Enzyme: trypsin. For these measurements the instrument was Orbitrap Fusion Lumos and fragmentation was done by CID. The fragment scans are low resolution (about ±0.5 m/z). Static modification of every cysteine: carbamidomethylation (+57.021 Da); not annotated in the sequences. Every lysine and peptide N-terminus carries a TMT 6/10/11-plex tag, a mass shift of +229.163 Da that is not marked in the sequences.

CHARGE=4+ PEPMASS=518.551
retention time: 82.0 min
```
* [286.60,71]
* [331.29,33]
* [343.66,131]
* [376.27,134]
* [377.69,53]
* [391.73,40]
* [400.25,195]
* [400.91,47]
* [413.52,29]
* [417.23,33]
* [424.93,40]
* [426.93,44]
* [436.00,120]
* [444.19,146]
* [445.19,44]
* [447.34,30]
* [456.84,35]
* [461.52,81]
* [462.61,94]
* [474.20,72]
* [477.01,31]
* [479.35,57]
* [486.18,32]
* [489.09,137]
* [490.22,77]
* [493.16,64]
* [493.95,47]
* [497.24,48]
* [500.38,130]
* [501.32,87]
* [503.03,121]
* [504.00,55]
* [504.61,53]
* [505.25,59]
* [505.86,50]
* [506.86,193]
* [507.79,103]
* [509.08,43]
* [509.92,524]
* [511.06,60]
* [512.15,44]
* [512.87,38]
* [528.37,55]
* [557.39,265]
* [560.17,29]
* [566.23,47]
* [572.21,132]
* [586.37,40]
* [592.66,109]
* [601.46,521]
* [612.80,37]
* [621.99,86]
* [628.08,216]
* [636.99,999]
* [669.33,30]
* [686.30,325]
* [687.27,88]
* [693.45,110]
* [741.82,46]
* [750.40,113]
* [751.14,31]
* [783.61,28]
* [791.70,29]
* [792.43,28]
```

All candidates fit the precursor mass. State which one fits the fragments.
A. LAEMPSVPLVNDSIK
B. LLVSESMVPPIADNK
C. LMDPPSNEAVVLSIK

Choice C, LMDPPSNEAVVLSIK. Compare the matched b and y ions: 5 for A, 4 for B and 11 for C.

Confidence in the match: highly likely
What each peak is: [(376.27, "y1"), (474.20, "b2"), (489.09, "y2"), (557.39, "b8 2+"), (601.46, "y9 2+"), (686.30, "b4"), (687.27, "b4 isotope"), (693.45, "y11 2+")]